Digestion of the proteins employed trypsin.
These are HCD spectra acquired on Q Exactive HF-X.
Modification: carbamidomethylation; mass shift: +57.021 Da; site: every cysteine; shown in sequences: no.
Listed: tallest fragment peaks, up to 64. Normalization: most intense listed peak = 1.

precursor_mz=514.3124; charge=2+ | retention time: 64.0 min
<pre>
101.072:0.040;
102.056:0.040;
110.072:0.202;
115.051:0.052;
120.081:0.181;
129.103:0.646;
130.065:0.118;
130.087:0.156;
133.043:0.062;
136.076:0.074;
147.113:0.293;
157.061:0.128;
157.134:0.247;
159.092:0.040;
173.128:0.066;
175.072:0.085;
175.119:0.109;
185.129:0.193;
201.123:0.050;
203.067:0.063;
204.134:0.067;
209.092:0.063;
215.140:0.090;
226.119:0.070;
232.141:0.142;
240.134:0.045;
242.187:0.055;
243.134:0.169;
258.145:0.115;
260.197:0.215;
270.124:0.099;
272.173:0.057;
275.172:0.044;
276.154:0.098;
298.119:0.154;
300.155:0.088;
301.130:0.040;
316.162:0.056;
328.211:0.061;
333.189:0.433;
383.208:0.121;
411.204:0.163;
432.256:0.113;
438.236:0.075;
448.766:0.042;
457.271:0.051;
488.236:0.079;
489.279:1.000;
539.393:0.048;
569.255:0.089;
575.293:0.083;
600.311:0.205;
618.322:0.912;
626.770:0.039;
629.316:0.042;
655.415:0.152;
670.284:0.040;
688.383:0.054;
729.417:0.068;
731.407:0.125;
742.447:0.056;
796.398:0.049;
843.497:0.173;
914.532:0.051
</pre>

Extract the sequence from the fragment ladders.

Precursor neutral mass is 1026.610 Da (m/z 514.3124, charge state 2+).

For the y series, read from the C-terminus and start from water plus a proton (19.018):
y1 147.113: +128.095 = K
y2 260.197: +113.084 = L/I
y ion 655.415: +395.218 = an unread stretch
y ion 742.447: +87.032 = S
y ion 843.497: +101.050 = T
y ion 914.532: +71.035 = A
Spacing between the final y ion and MH+: 113.09 = L/I

What the steps support is LATS(395.218 Da)LK; they leave the rest open. L stands for leucine or isoleucine, which have the same mass.

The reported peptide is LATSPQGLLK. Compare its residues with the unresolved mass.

PQGL accounts for the 395.218 gap (calc. 395.217).
Its calculated mass is 1026.607 Da, and the precursor gives 1026.610.

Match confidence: 0.99
Peak annotations: [(147.113, "y1"), (260.197, "y2"), (655.415, "y6"), (328.211, "y6²⁺"), (742.447, "y7"), (843.497, "y8"), (914.532, "y9"), (185.129, "b2"), (129.103, "y1-H2O"), (130.087, "y1-NH3"), (242.187, "y2-H2O"), (448.766, "y9-H2O²⁺"), (157.134, "a2"), (101.072, "Q immonium")]
Apparently also in the isolation window: DKADFCIIHYAGK, charge 3, m/z 513.25; its peaks: y2 204.134, y3 275.172, y4 438.236, y5 575.293, y6 688.383